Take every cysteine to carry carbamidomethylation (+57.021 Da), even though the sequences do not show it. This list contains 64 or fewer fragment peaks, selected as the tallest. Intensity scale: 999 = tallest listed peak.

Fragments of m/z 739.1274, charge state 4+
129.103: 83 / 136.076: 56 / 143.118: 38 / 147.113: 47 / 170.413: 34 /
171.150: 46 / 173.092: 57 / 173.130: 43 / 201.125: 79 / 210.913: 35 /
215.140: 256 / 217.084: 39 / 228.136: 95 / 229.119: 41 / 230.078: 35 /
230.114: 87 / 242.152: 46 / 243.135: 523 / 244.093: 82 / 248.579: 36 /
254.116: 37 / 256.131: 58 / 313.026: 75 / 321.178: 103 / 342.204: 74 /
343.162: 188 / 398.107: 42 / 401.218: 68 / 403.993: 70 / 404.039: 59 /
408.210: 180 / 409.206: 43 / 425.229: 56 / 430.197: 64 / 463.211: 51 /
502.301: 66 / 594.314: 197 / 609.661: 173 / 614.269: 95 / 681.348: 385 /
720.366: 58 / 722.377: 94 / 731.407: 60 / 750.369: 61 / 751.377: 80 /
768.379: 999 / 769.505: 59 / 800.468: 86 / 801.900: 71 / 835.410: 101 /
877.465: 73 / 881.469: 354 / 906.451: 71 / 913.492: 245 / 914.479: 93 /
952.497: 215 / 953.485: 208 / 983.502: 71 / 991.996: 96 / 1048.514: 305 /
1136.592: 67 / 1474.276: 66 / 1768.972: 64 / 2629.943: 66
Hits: {"IEVQDTSGGTTALRPSASTQALSSSVSSSK via the M+1 peak": "90%"}
Monoisotopic mass: 2951.4684 Da
Cleavages seen: 10 of 29
Protein match: DNA damage-binding protein 1 (DDB1, Q16531)
Taxon: Homo sapiens
Observed mass: 2952.480 Da (M+1 peak)
Residues the ladder does not order: I1-E2, Q4-Q20, S25-V26
Fragment matches: 768.379 [y8]; 243.135 [b2]; 681.348 [y7]; 881.469 [y9]; 215.140 [a2]; 952.497 [y10]; 594.314 [y6]; 343.162 [internal VQD]; 408.210 [y4]; 321.178 [y3]; 991.996 [b20-18(2+)]; 228.136 [internal VQ]; 230.114 [internal TQ]; 129.103 [y1-18]; 244.093 [internal QD]; 751.377 [y8-18 isotope]; 201.125 [internal LS]; 342.204 [b3]; 1136.592 [b23(2+)]; 750.369 [y8-18]; 256.131 [internal PSA]; 173.092 [internal TA]; 147.113 [y1]; 173.130 [internal LS-28]; 229.119 [internal EV]; 217.084 [internal DT]

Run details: Organism: Homo sapiens. The sample was digested using trypsin. The experiment used HCD for fragmentation.